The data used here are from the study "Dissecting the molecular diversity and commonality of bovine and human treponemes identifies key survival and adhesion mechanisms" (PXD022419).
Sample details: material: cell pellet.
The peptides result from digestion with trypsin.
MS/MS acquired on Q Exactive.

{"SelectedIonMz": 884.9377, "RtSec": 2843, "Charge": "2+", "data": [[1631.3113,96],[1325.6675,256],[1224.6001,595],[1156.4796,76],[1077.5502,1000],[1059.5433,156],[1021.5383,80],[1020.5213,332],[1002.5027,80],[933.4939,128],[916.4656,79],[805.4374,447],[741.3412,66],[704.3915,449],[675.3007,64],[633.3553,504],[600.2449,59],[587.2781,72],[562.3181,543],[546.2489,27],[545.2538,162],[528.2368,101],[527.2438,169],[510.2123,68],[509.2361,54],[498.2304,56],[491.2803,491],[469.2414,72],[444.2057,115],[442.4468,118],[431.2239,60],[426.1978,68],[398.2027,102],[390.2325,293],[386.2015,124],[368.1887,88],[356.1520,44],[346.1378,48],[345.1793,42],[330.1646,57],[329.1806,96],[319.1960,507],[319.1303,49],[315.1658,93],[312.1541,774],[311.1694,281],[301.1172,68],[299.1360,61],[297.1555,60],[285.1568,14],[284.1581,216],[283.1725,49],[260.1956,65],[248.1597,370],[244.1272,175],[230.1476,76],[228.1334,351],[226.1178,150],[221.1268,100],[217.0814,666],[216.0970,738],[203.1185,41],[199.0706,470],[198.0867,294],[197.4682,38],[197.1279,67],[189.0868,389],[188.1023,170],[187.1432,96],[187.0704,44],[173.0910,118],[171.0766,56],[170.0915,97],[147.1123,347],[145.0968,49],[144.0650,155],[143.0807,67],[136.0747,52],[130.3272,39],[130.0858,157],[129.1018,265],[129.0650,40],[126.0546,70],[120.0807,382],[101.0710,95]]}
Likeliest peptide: DTLNTFGSQTAAATAATK, 0.99
Modifications: none; Chemical formula: C74H121N21O29; Precursor mass error: -1.7 ppm; Cleavages seen: 16 of 17; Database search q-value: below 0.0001; Source protein: VWFA domain-containing protein (HMPREF9195_01818, A0AA87NQQ6); Precursor neutral mass: 1767.861 Da; Order taken from the database: D1-T2
Assignments:
147.11 y1+
248.16 y2+
319.20 y3+
390.23 y4+
491.28 y5+
562.32 y6+
633.36 y7+
704.39 y8+
805.44 y9+
933.49 y10+
1020.52 y11+
1077.55 y12+
1325.67 y14+
217.08 b2+
330.16 b3+
444.21 b4+
545.25 b5+
129.10 y1-H2O+
130.09 y1-NH3+
230.15 y2-H2O+
916.47 y10-NH3+
1059.54 y12-H2O+
199.07 b2-H2O+
312.15 b3-H2O+
426.20 b4-H2O+
527.24 b5-H2O+
675.30 b6-NH3+
189.09 a2+
143.08 internal AA
145.10 internal TA-CO
173.09 internal TA
188.10 internal NT-CO
198.09 internal NT-H2O
216.10 internal NT
226.12 internal TAA-H2O
228.13 internal LN
244.13 internal TAA
311.17 internal TLN-H2O
315.17 internal TAAA
329.18 internal TLN
101.07 immonium Q
120.08 immonium F